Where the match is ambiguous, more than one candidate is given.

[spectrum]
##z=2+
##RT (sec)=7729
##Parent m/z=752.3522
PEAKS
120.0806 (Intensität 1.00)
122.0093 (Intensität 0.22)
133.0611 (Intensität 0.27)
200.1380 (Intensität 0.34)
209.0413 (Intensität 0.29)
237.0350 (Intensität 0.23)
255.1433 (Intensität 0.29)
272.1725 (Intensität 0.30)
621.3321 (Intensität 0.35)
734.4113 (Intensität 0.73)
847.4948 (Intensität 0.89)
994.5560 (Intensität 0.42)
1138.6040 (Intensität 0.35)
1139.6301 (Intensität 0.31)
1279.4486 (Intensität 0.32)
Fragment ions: y2 +PR at 272.1725 | y5 +TTF at 621.3321 | y6 +L at 734.4113 | y7 +L at 847.4948 | y8 +F at 994.5560 | y10 +GS at 1138.6040 | b2 +C(mmts)S at 237.0350 | y2-NH3 at 255.1433 | a1 at 122.0093 | a2 at 209.0413 | imm F at 120.0806
Possible identities:
#1 C(mmts)SEGSFLLTTFPR (almost certain)
Mods: methylthio (MMTS) blocking on C1
Elemental formula: C66H102N16O20S2
Monoisotopic mass: 1502.6898 Da
Error: +0.1 ppm
Explained intensity: 81%
Protein match: Non-POU domain-containing octamer-binding protein (NONO, Q15233)
Residues: 208-220
Protein's organism: Homo sapiens
Neutral mass: 1502.690 Da
Order not fixed by the main ion series: C1-S2, G4-S5, T9-F11, P12-R13

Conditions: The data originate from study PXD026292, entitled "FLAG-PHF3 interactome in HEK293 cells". Species sampled: Homo sapiens. Sample details: strain: HEK293T; material: cells (anti-FLAG immunoprecipitate); treatment: empty vector control; time: 48 h after transfection; extract: glycine eluate, trypsin digest. The peptides come from proteins digested with trypsin. For these measurements the instrument was Q Exactive and fragmentation was done by HCD.